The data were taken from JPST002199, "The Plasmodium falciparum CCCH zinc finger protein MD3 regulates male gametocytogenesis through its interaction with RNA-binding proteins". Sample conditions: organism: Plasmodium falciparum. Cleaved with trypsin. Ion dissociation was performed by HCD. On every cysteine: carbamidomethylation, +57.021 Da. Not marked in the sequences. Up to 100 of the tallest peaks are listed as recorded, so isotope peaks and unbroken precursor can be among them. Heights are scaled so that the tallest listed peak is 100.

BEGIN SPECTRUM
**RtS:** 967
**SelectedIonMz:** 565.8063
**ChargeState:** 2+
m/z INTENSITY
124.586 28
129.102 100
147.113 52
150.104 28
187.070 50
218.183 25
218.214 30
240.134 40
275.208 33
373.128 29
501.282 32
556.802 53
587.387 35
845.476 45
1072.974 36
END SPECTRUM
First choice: EGVEENVVKK [0.99]
Elemental formula: C48H83N13O18
Monoisotopic mass: 1129.5979 Da
Neutral mass: 1129.598 Da
Residues the ladder does not order: N6-V8
Identified fragments: 129.102 (y1-H2O), 147.113 (y1), 187.070 (b2), 275.208 (y2), 501.282 (y9²⁺), 556.802 (precursor-H2O²⁺), 587.387 (y5), 845.476 (y7)